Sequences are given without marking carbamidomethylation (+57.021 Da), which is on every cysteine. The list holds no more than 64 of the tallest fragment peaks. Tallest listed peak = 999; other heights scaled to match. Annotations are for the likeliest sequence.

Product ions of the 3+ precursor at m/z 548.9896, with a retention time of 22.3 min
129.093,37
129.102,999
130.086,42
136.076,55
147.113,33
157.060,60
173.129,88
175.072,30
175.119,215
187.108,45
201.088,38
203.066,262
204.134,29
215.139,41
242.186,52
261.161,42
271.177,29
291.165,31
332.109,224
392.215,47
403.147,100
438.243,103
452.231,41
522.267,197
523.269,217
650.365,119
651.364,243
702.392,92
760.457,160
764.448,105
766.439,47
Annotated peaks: [(147.113, "y1+"), (204.134, "y2+"), (291.165, "y3+"), (392.215, "y4+"), (760.457, "y8+"), (702.392, "y14++"), (766.439, "y15++"), (242.186, "b2+"), (129.102, "y1-H2O+"), (130.086, "y1-NH3+"), (187.108, "y2-NH3+"), (650.365, "y13-NH3++")]
Leading candidate: IKSDAEIKGVVITSGK
Confidence: probable, 90%
Mods: none
Chemical formula: C72H129N19O24
Precursor mass error: +0.7 ppm
Share of listed intensity explained: 44%
Precursor neutral mass: 1643.947 Da
Residues the ladder does not order: S3-K8, G9-I12

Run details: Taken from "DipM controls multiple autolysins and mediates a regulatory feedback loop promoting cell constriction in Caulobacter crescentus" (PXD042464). Sample: Caulobacter vibrioides. Conditions of this sample: strain: NA1000 derivative; material: cells; extract: anti-FLAG co-immunoprecipitation after formaldehyde crosslinking. The protease here was trypsin. These are HCD spectra acquired on Q Exactive Plus.